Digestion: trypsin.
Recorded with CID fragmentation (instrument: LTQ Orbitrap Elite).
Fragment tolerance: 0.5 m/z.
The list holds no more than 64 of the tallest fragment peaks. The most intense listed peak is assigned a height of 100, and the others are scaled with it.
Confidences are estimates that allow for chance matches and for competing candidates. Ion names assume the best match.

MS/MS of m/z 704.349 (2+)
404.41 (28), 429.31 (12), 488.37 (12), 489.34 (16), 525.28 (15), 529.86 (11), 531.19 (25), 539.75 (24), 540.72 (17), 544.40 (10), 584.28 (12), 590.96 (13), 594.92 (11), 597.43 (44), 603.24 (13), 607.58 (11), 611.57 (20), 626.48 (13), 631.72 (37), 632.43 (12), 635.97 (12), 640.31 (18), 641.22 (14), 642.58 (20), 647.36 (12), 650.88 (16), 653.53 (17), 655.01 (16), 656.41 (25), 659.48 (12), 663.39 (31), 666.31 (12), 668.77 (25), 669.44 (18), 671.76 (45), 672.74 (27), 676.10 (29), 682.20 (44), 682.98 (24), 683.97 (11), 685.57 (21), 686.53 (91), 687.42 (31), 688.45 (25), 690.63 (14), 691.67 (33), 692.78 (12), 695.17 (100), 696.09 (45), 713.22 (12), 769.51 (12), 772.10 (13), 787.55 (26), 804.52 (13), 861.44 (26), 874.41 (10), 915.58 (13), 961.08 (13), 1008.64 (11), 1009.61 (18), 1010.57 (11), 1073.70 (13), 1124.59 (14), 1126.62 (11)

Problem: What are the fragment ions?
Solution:
y4 544.40
y6 +NE 787.55
y7 +K 915.58
y9^2+ +DY 597.43
y10^2+ +D 655.01
b9 1124.59
b5-H2O 603.24
precursor-H2O^2+ 695.17

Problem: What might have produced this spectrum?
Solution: VDDYKNEFLHK
Conf.: confident, 99%

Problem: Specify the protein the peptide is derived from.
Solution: Multiprotein complex assembly protein (SAMEA1402399_03143, A0AB74QFI4), residues 199 to 209; it is shared, with other genes numbering 6.

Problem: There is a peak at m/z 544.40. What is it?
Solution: Identity of m/z 544.40: y4 - the last 4 residues (FLHK), charge 1+.

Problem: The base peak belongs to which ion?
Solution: The signal at m/z 695.17 is annotated precursor-H2O^2+: the whole peptide after loss of water.